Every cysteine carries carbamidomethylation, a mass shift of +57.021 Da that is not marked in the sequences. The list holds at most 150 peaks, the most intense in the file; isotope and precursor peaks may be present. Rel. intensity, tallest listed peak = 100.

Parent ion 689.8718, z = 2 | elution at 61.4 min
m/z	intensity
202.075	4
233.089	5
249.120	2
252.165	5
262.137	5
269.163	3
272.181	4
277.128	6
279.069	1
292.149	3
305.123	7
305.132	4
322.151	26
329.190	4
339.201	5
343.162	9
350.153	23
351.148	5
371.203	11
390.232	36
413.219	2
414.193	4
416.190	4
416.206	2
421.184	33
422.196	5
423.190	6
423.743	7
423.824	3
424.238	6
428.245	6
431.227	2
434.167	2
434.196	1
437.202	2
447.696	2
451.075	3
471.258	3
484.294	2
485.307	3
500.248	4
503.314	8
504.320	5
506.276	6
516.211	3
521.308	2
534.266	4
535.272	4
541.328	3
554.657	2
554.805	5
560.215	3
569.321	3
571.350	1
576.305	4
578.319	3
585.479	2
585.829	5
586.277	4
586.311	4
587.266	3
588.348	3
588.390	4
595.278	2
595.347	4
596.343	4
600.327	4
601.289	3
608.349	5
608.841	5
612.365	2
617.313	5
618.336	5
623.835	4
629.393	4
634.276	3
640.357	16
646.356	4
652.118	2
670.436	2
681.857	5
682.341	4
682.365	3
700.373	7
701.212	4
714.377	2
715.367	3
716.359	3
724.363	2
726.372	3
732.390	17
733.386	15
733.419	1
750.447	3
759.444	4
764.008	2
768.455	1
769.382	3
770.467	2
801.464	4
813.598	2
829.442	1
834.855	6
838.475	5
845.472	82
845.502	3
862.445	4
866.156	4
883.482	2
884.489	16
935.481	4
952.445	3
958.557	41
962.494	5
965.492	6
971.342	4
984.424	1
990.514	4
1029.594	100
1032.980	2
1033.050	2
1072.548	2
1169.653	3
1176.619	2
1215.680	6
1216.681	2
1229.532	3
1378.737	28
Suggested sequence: YWAIINDLKDK
Confidence in the match: very strong, 99%
Modified residues: none
Precursor error: -0.1 ppm
Explained intensity: 54%
Measured neutral mass: 1377.729 Da
Order not fixed by the main ion series: D10-K11
Marked peaks: 262.137 y2, 322.151 a2, 343.162 int(IND), 350.153 b2, 390.232 y3, 421.184 b3, 471.258 int(NDLK), 484.294 int(WAII), 485.307 y4-H2O, 503.314 y4, 504.320 y4 M+1, 506.276 a4, 534.266 b4, 600.327 y5-H2O, 608.349 y10^2+, 618.336 y5, 714.377 y6-H2O, 715.367 y6-NH3, 732.390 y6, 845.472 y7, 958.557 y8, 1029.594 y9, 1215.680 y10, 1216.681 y10 M+1, 1378.737 precursor

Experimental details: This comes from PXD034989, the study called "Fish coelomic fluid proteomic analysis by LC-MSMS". The digest was prepared with trypsin. Data were collected on timsTOF Pro.